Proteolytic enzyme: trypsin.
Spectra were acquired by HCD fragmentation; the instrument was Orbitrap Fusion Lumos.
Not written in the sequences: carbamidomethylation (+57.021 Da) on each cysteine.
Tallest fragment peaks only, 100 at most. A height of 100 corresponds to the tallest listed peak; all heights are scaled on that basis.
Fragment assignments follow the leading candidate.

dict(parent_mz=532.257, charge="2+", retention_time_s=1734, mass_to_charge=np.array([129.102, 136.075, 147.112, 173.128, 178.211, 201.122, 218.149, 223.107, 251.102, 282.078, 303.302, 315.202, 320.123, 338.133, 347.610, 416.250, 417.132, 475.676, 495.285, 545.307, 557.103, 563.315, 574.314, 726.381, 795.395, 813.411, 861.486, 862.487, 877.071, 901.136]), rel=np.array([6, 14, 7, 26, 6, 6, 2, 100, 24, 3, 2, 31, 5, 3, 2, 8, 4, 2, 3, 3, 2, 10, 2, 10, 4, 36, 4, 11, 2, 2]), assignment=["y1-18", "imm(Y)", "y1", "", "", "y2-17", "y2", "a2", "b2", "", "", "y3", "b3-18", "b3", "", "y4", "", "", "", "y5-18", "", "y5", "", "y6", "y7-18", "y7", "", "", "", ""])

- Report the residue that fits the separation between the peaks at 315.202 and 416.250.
  Gap: 101.048 | Match: threonine (T) | Residue mass: 101.048

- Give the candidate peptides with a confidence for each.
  {"SYSYFTPAK": 0.99}

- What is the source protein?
  Propane 2-monooxygenase, hydroxylase component small subunit (mimC, I7FA35), residues 34 to 42.

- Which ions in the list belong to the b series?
  b2 and b3.

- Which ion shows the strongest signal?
  mz=223.107; ion=a2; description=the first 2 residues (SY), charge 1+, minus CO